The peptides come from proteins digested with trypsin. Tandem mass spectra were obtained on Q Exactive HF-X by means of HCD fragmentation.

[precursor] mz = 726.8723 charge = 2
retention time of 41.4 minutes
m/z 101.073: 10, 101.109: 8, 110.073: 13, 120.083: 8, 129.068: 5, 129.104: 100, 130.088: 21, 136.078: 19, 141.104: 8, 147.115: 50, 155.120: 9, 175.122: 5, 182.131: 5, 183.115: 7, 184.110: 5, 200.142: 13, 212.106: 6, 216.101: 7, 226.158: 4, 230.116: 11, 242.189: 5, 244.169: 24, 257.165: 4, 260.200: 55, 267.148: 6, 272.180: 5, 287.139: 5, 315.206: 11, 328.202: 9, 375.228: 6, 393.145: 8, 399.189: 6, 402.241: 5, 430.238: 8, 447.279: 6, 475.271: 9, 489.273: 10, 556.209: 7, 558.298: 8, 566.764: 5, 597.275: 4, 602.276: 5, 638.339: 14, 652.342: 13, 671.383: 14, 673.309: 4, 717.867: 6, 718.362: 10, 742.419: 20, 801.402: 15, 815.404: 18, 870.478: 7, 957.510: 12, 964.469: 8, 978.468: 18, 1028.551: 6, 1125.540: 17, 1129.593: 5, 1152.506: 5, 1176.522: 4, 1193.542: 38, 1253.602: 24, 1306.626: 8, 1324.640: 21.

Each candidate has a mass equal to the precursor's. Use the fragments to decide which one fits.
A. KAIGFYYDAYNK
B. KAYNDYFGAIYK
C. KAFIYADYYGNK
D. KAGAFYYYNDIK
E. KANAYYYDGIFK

The answer is KAGAFYYYNDIK, option D.

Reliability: 99%
Labelled peaks:
101.109  a1
120.083  Imm-F
129.104  y1-H2O
130.088  y1-NH3
136.078  Imm-Y
147.115  y1
182.131  b2-H2O
183.115  b2-NH3
200.142  b2
242.189  y2-H2O
257.165  b3
260.200  y2
328.202  b4
375.228  y3
393.145  internal YND
447.279  a5
475.271  b5
489.273  y4
556.209  internal YYND
597.275  b10++
638.339  b6
652.342  y5
717.867  p-H2O++
718.362  p-NH3++
801.402  b7
815.404  y6
964.469  b8
978.468  y7
1125.540  y8
1176.522  b10-NH3
1193.542  b10
1253.602  y10
1306.626  b11
1324.640  y11
Probably co-isolated: AGTM[Oxidation]TTVHAYTASQALQDAPK (3+), giving b2 129.068, b3 230.116, y2 244.169, y3 315.206, y4 430.238, y5 558.298, y6 671.383, y7 742.419, y8 870.478, y9 957.510, y10 1028.551, y11 1129.593